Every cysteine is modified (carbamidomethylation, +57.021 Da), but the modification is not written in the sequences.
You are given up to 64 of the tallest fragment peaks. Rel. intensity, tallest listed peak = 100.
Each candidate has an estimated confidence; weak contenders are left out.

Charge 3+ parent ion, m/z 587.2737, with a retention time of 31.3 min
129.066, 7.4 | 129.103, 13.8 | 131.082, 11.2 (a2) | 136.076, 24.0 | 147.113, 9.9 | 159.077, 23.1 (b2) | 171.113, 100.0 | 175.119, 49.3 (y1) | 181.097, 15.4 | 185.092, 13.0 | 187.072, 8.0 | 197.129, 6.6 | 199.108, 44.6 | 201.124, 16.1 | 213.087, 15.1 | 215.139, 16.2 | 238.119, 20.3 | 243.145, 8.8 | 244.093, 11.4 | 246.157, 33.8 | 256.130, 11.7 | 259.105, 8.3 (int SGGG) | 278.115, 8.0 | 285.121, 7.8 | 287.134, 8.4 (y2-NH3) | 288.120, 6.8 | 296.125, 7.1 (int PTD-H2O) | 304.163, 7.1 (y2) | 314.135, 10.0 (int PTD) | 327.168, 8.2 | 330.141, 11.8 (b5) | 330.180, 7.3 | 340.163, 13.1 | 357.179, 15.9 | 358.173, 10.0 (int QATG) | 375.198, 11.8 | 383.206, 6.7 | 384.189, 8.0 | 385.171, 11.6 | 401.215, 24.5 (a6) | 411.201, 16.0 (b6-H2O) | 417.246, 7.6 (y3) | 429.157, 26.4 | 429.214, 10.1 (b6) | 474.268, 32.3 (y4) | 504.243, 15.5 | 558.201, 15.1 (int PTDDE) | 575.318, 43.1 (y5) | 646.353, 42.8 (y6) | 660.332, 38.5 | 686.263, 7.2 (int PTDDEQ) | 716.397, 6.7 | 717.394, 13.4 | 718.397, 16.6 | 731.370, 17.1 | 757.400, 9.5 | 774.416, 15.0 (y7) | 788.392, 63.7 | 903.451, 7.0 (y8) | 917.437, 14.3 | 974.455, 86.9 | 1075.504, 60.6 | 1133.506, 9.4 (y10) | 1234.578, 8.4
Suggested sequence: ASGGGVPTDDEQATGLER
Estimated confidence: very high
Runners-up: none close
Modifications: none; Elemental formula: C70H114N22O31; Calculated monoisotopic mass: 1758.8020 Da; Error: -1.6 ppm; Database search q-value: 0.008; Protein match: Cytochrome c oxidase subunit 5B, mitochondrial (COX5B, A0ABI7XUB4); Residues: 32-49; Precursor neutral mass: 1758.799 Da

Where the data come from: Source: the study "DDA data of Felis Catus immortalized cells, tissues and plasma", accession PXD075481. Source species: Felis catus. Recorded for this sample: material: brain tissue; health: healthy. The digesting enzyme was trypsin. Instrument: Q Exactive HF, HCD.